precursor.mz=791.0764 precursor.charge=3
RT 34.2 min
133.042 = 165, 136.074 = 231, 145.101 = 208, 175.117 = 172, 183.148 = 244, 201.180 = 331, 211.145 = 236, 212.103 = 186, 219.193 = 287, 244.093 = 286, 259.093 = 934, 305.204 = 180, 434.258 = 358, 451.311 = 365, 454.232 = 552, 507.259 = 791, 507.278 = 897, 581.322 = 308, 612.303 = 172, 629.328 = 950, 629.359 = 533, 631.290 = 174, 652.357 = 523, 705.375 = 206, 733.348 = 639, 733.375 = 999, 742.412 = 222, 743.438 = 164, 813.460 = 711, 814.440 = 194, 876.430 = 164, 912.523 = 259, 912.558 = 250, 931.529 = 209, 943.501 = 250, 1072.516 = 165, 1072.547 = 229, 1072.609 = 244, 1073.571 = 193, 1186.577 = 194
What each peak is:
  733.375 b4
  629.328 y6
  507.278 b2
  813.460 y8
  912.523 y9
  943.501 b6
  1072.547 y10
  742.412 y7
  1186.577 b8
  175.117 y1
  612.303 y6-NH3
  133.042 Imm-C(cam)
Peptide matches:
1. (+304.21)-SDPEPLQDLC(+57.02)VALPNSGVR	99%
Modifications: an iTRAQ 8-plex tag on the N-terminus and carbamidomethylation on C10; Theoretical neutral mass: 2370.2156 Da; Cleavages seen: 10 of 18; Observed mass: 2370.207 Da; Specificity: one end was not made by the enzyme; Residues whose order the peaks leave open: S1-D2, P3-E4, P5-L6, Q7-D8, P14-V18

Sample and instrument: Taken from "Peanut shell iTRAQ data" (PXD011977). Taxon: Arachis hypogaea. Proteolytic enzyme: trypsin. MS instrument: TripleTOF 5600.